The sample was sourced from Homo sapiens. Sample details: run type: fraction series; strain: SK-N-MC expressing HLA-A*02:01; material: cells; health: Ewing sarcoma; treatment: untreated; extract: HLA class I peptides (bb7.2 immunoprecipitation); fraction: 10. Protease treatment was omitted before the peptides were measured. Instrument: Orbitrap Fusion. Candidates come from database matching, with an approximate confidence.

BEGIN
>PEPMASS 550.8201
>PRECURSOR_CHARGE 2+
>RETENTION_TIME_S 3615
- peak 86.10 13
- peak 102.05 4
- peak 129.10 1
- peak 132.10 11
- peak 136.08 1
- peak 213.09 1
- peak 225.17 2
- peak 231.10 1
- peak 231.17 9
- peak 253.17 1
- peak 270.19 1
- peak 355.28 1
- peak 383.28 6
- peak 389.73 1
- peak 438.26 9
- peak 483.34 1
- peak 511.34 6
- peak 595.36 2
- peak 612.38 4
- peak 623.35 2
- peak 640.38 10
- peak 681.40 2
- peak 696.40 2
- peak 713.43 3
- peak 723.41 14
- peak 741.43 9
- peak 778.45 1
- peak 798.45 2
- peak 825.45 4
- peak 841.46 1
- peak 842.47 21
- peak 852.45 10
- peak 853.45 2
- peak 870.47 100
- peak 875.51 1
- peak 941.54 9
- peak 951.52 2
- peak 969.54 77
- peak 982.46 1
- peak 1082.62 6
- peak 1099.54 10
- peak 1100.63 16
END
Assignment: RLIQETEVI (prob. 99%)
PTMs: none
Chemical formula: C48H85N13O16
Error: +1.7 ppm
Explained intensity: 87%
Cleavages seen: 7 of 8
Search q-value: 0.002
Organism: Homo sapiens
Measured neutral mass: 1099.626 Da
Fragment annotation:
86.10 Imm-L/I
102.05 Imm-E
132.10 y1
213.09 int(ET-18)
231.10 int(ET)
231.17 y2
253.17 b2-17
270.19 b2
355.28 a3
383.28 b3
483.34 a4
511.34 b4
612.38 a5
623.35 b5-17
640.38 b5
713.43 a6
723.41 b6-18
741.43 b6
842.47 a7
852.45 b7-18
853.45 b7-17
870.47 b7
941.54 a8
951.52 b8-18
969.54 b8
1100.63 p